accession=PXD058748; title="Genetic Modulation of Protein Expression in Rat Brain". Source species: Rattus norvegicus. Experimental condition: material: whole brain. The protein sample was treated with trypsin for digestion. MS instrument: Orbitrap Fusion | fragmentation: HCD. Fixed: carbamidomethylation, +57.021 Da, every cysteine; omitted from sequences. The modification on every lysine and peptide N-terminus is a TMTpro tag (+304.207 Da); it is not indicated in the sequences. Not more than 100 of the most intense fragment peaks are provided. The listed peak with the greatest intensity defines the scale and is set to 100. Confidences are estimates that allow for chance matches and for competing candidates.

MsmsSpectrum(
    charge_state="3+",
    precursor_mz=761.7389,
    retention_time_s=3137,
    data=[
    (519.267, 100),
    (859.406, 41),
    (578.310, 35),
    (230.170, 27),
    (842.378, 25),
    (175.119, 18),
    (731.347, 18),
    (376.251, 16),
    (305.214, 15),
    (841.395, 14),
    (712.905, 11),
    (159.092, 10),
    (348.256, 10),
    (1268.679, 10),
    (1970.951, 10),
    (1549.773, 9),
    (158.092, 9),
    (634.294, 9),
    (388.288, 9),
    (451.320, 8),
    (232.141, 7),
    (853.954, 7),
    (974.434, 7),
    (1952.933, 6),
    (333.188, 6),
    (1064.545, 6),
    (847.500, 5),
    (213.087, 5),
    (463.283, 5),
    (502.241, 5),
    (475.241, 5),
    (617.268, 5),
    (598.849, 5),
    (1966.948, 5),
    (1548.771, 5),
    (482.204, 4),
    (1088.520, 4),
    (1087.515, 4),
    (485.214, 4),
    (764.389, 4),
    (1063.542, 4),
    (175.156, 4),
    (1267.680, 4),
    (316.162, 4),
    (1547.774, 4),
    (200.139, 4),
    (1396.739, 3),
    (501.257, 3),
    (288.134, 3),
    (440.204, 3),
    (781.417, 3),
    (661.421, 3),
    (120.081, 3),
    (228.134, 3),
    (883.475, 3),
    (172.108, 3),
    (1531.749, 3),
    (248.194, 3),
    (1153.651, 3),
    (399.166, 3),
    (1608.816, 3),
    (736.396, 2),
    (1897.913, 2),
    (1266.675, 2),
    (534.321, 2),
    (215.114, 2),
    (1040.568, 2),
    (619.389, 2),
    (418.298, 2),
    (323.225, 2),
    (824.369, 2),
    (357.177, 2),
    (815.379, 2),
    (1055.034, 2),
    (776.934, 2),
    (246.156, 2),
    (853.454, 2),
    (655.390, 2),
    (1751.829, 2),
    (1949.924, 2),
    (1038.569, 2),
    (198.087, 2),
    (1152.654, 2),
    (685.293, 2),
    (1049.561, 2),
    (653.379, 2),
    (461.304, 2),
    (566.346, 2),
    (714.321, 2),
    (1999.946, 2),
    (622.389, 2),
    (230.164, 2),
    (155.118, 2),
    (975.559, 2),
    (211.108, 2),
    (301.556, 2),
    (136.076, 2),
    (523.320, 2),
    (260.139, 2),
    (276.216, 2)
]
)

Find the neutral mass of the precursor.
(m/z − 1.00728) × 3 = 2282.195 Da.

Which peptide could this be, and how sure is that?
ASDWKLDQPDWTGR
ID confidence: near certain

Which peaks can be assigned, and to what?
175.119 → y_1
232.141 → y_2
333.188 → y_3
519.267 → y_4
260.139 → y_4(2+)
634.294 → y_5
731.347 → y_6
859.406 → y_7
974.434 → y_8
1087.515 → y_9
853.454 → y_11(2+)
376.251 → b_1
463.283 → b_2
578.310 → b_3
764.389 → b_4
598.849 → b_5(2+)
655.390 → b_6(2+)
712.905 → b_7(2+)
776.934 → b_8(2+)
158.092 → y_1-17
215.114 → y_2-17
316.162 → y_3-17
501.257 → y_4-18
502.241 → y_4-17
617.268 → y_5-17
714.321 → y_6-17
841.395 → y_7-18
842.378 → y_7-17
348.256 → a_1
736.396 → a_4
213.087 → internal PD
288.134 → internal WT
357.177 → internal LDQ
399.166 → internal PDW
619.389 → internal WK
661.421 → internal KLD
847.500 → internal DWKL
159.092 → W immonium
305.214 → intact tag
1088.520 → y_9+i

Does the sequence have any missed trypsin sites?
Count: 1. Location: after K5.

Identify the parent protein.
Adaptin ear-binding coat-associated protein 1 (Necap1, P69682), residues 33 to 46.

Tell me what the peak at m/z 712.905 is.
m/z: 712.905 | Ion: b_7(2+) | Description: the first 7 residues (ASDWKLD), charge 2+